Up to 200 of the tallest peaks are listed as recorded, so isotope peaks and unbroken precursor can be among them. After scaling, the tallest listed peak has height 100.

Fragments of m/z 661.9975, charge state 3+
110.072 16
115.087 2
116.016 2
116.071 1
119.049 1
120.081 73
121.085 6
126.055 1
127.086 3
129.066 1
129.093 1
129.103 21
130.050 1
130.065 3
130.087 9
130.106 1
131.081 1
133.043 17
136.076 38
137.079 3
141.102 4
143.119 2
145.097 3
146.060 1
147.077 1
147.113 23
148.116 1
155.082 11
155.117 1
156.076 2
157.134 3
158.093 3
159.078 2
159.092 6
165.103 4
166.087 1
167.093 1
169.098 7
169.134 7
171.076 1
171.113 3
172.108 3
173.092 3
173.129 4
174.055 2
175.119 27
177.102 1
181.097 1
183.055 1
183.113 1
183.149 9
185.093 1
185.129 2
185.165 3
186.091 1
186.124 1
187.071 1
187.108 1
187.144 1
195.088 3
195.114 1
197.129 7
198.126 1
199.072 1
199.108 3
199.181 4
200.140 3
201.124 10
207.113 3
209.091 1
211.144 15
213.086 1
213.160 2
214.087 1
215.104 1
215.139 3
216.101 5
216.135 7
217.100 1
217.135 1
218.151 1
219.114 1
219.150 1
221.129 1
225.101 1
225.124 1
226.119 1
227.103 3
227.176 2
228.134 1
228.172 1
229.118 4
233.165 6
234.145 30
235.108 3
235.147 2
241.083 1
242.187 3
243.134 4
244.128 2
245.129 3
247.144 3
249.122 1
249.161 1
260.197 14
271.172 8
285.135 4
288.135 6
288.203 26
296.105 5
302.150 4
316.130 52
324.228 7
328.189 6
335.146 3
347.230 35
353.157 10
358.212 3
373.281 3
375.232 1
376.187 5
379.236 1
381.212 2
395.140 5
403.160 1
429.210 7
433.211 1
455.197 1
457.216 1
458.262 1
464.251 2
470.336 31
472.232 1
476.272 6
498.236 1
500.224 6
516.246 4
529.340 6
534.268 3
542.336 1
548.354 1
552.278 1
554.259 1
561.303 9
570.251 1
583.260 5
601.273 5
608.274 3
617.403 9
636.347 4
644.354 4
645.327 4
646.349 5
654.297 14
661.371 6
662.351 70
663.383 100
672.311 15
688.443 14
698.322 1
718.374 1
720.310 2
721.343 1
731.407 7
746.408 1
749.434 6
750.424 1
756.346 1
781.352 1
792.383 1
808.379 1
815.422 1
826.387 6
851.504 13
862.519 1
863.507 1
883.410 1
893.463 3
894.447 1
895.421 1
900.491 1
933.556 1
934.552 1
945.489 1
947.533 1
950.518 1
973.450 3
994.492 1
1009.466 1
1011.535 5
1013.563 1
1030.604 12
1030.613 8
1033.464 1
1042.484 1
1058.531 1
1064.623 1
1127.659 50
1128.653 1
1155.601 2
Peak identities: 147.113 -> y1, 260.197 -> y2, 373.281 -> y3, 187.144 -> y3++, 470.336 -> y4, 617.403 -> y5, 688.443 -> y6, 851.504 -> y7, 1011.535 -> y8, 216.101 -> b2, 353.157 -> b3, 500.224 -> b4, 601.273 -> b5, 672.311 -> b6, 826.387 -> b8, 973.450 -> b9, 129.103 -> y1-H2O, 130.087 -> y1-NH3, 242.187 -> y2-H2O, 199.072 -> b2-NH3, 335.146 -> b3-H2O, 583.260 -> b5-H2O, 654.297 -> b6-H2O, 808.379 -> b8-H2O, 472.232 -> a4, 226.119 -> int. APG, 302.150 -> int. PGF, 324.228 -> int. PLL, 358.212 -> int. FPL, 395.140 -> int. C(+57.02)YA, 110.072 -> H immonium, 120.081 -> F immonium, 133.043 -> C(cam) immonium, 136.076 -> Y immonium, 121.085 -> F immonium 13C, 137.079 -> Y immonium 13C, 148.116 -> y1 13C
Suggested sequence: TNHFTAPGFC(+57.02)YAFPLLK (confident, 99%)
Mods: carbamidomethylation on C10 | Formula: C95H134N22O23S | Theoretical neutral mass: 1982.9713 Da | Mass error: -0.3 ppm | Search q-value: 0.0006 | Neutral mass: 1982.971 Da | Order not shown by the fragments: T1-N2, P7-G8

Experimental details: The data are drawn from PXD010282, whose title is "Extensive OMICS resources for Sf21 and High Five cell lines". Species in the dataset: Spodoptera frugiperda and Trichoplusia ni. Sample conditions: strain: Sf21; material: cells; extract: tryptic peptides, high pH reversed-phase prefractionated; method: MaxQuant Andromeda peak list, HCD FTMS. The proteins were cleaved with trypsin. Processing: isotope clusters collapsed and converted to charge 1; other peaks left as measured.